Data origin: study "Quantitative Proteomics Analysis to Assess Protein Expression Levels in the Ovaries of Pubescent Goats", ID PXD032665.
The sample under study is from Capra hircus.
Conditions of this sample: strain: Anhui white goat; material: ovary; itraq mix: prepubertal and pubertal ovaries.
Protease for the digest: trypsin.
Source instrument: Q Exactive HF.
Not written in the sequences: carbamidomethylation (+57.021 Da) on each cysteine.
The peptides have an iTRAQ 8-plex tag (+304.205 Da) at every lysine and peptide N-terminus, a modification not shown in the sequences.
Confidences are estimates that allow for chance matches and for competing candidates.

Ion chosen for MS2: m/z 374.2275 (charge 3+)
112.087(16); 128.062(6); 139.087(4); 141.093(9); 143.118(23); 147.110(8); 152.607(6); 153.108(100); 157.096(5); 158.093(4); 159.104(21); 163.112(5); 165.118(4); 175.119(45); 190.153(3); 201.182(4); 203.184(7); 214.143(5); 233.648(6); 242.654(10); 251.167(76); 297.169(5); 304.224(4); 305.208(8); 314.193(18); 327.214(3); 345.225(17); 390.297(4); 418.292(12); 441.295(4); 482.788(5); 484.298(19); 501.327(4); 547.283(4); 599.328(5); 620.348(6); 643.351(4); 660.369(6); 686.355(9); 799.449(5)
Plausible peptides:
- LSDGIRR | 90%
Molecular formula: C40[13C]7H85N16[15N]O14
Theoretical neutral mass: 1119.6667 Da
Bond coverage: 3 of 6
Source protein: Transaldolase (TALDO1, A0A452E613)
Position in protein: 254-260
Taxon: Capra hircus
Fragment assignments:
112.087(16) immonium R-NH3; 128.062(6) unassigned; 139.087(4) unassigned; 141.093(9) unassigned; 143.118(23) unassigned; 147.110(8) unassigned; 152.607(6) unassigned; 153.108(100) unassigned; 157.096(5) unassigned; 158.093(4) y1-NH3; 159.104(21) unassigned; 163.112(5) unassigned; 165.118(4) unassigned; 175.119(45) y1; 190.153(3) unassigned; 201.182(4) unassigned; 203.184(7) unassigned; 214.143(5) y3-NH3++; 233.648(6) unassigned; 242.654(10) y4-NH3++; 251.167(76) y4++; 297.169(5) unassigned; 304.224(4) unassigned; 305.208(8) unassigned; 314.193(18) y2-NH3; 327.214(3) internal GIR; 345.225(17) unassigned; 390.297(4) a1; 418.292(12) b1; 441.295(4) unassigned; 482.788(5) unassigned; 484.298(19) y4-NH3; 501.327(4) y4; 547.283(4) unassigned; 599.328(5) y5-NH3; 620.348(6) b3; 643.351(4) unassigned; 660.369(6) unassigned; 686.355(9) y6-NH3; 799.449(5) unassigned